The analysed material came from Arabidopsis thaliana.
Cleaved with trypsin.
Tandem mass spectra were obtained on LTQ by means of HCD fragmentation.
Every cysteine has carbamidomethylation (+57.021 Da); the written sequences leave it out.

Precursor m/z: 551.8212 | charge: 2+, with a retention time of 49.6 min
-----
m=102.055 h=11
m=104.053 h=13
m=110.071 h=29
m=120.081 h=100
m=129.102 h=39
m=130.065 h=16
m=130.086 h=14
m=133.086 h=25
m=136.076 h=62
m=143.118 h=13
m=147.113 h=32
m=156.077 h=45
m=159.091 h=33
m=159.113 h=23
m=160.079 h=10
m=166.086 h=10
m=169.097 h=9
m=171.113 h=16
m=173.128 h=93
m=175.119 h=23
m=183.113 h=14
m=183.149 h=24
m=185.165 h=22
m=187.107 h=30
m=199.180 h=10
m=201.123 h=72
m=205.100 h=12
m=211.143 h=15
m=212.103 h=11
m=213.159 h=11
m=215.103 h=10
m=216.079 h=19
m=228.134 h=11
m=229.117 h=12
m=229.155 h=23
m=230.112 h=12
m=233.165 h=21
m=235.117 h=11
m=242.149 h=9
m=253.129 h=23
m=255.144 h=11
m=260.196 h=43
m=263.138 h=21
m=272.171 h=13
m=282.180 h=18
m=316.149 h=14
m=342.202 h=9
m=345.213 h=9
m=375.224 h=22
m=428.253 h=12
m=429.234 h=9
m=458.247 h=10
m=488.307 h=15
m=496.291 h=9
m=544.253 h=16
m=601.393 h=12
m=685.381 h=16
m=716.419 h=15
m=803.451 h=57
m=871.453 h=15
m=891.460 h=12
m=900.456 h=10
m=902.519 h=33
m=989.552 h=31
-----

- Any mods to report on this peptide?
  No, there is none to report.

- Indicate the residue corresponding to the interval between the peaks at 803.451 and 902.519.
  The spacing comes out at 99.068. That corresponds to valine (V), residue mass 99.068.

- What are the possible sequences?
  LSVSDIIDIK [99%]

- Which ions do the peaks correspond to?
  173.128 -> a2, 201.123 -> b2, 803.451 -> y7, 260.196 -> y2, 129.102 -> y1-18, 902.519 -> y8, 147.113 -> y1, 989.552 -> y9, 375.224 -> y3, 282.180 -> b3-18, 716.419 -> y6, 488.307 -> y4, 183.113 -> b2-18, 316.149 -> internal SDI, 130.086 -> y1-17, 601.393 -> y5, 342.202 -> internal DII, 429.234 -> internal SDII

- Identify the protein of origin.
  Sister-chromatid cohesion protein 3 (SCC3, O82265), residues 974 to 983.